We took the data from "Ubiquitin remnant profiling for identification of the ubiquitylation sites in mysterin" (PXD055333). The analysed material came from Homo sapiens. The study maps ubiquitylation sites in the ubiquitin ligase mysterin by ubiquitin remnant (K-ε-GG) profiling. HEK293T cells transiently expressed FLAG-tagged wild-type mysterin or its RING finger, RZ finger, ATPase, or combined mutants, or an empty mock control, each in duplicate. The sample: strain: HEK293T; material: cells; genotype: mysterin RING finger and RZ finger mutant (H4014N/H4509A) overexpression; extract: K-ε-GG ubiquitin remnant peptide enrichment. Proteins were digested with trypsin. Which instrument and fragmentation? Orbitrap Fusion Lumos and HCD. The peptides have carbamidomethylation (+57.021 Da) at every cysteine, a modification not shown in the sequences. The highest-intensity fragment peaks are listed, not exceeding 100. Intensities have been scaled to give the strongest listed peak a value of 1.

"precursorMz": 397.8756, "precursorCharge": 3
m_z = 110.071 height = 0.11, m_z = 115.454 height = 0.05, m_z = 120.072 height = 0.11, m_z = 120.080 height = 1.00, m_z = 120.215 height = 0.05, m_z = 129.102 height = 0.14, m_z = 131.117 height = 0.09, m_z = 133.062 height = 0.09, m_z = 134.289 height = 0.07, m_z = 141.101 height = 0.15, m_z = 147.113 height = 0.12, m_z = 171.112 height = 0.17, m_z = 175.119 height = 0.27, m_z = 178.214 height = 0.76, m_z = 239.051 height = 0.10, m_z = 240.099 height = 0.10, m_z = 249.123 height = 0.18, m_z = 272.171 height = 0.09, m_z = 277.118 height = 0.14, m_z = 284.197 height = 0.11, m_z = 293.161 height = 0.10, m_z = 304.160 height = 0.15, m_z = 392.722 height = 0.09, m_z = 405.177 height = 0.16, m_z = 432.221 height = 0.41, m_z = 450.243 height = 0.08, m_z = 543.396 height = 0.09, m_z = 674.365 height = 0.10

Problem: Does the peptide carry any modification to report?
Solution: Yes, it carries a diglycine remnant of ubiquitin on K5.

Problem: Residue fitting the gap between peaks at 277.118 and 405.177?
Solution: The gap equals 128.059 and corresponds to glutamine (Q), which has a residue mass of 128.059.

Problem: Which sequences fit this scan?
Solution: FEQLK[GG]QER
How sure: 99%
Alternative assignments: n/a

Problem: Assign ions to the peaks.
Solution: 120.080 = F immonium | 175.119 = y1+ | 249.123 = a2+ | 277.118 = b2+ | 304.160 = y2+ | 405.177 = b3+ | 432.221 = y3+ | 674.365 = y4+

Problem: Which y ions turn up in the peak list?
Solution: y1, y2, y3 and y4.

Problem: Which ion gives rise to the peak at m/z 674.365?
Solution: Peak at m/z 674.365, assigned y4+: the last 4 residues (KQER), charge 1+.

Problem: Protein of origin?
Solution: Polyadenylate-binding protein 4 (PABPC4, Q13310), residues 280 to 287.

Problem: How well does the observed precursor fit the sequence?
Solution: With a calculated m/z of 397.8754, the error comes to +0.5 ppm.